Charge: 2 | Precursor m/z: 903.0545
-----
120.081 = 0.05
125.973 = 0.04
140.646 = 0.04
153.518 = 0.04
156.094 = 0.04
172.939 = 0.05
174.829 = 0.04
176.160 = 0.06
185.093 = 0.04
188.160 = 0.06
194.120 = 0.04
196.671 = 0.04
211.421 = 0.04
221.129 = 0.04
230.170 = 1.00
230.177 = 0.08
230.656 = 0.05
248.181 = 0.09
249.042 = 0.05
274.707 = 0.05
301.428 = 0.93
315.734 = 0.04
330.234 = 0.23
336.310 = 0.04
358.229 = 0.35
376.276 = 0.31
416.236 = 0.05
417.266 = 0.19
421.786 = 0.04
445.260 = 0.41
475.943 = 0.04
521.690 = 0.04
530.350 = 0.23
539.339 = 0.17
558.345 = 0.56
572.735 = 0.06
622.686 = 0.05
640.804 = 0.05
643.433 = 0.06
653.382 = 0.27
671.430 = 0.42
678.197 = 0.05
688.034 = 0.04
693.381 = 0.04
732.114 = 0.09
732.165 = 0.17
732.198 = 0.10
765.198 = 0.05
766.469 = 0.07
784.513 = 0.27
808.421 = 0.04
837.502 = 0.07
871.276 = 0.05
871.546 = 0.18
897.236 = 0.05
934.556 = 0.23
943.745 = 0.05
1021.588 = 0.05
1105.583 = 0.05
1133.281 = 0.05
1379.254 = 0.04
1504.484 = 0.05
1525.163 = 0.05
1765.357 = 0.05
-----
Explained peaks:
ion	m/z
y1+	376.276
y2+	539.339
y3+	653.382
y4+	766.469
y5+	837.502
y6+	934.556
y7+	1021.588
b1+	358.229
b2+	445.260
b3+	558.345
b4+	671.430
b5+	784.513
b6+	871.546
a1+	330.234
a2+	417.266
a3+	530.350
a4+	643.433
int. SP	185.093
tag ion	230.170
Peptide call: [TMT6plex]-QSLLLSPALNYK[TMT6plex] - 99%
Modifications: a TMT 6/10/11-plex tag on the N-terminus and a TMT 6/10/11-plex tag on K12
Formula: C78[13C]8H143N17[15N]2O22
Intensity explained: 61%
Backbone bonds with an ion: 11 of 11
Species: Mus musculus
Neutral mass: 1804.094 Da
Residues whose order the peaks leave open: none

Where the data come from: Sample species: Mus musculus. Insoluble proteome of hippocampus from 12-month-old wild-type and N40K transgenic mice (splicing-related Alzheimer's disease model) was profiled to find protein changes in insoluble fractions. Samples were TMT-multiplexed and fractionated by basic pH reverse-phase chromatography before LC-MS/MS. Sample conditions: run type: fraction series; material: hippocampus; time: 12 months of age; extract: RIPA-insoluble fraction (8 M urea, 2% SDS); tmt mix: wild type and N40K transgenic; fraction: 34. Digestion of the proteins employed trypsin. The peptide ions were fragmented by HCD; the mass spectrometer was Q Exactive HF.